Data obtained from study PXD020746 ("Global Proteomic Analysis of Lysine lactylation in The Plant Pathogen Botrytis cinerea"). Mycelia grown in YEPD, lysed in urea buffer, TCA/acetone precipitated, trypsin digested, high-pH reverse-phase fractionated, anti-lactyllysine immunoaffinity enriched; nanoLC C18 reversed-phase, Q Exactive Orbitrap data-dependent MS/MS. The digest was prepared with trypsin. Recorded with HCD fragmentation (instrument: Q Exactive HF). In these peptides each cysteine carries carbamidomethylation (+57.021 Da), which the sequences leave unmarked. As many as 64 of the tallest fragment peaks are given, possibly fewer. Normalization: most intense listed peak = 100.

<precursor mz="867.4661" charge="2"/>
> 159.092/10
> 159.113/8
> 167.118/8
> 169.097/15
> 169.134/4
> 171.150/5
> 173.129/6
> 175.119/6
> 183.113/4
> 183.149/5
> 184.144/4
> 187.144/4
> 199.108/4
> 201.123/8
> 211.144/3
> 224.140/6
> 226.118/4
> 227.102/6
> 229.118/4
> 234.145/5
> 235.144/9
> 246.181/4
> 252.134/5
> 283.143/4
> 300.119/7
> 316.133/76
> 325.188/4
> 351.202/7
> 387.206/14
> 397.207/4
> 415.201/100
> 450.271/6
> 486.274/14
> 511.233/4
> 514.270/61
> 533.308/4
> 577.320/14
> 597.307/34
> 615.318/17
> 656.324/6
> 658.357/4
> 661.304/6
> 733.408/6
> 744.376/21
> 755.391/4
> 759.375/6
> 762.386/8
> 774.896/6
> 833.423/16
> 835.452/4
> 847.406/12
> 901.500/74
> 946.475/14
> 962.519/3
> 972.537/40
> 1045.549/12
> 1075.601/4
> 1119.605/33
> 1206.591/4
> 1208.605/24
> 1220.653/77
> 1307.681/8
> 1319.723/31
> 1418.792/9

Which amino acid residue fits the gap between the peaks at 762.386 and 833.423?
Subtraction gives 71.037, which matches the residue mass of alanine (A) (71.037).

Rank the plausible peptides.
- PGM[Oxidation]IVTFAPAGVTTEVK	85%

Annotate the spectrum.
169.097 is AP internal | 173.129 is VT-CO internal | 183.113 is VT-H2O internal | 201.123 is VT internal | 226.118 is PAG internal | 229.118 is EV internal | 246.181 is y2 | 325.188 is PAGV internal | 351.202 is b4-CH4SO | 387.206 is a4 | 415.201 is b4 | 450.271 is b5-CH4SO | 486.274 is a5 | 514.270 is b5 | 577.320 is y5 | 597.307 is b6-H2O | 615.318 is b6 | 733.408 is y7 | 744.376 is b7-H2O | 762.386 is b7 | 833.423 is b8 | 901.500 is y9 | 972.537 is y10 | 1119.605 is y11 | 1220.653 is y12 | 1319.723 is y13

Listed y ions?
y2, y5, y7, y9, y10, y11, y12 and y13.

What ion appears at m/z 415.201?
The annotation at m/z 415.201 is b4, which stands for the first 4 residues (PGMI), charge 1+.

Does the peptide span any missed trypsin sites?
No missed cleavages.

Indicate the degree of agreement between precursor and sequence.
The computed m/z is 867.4608; the error is therefore +6.2 ppm.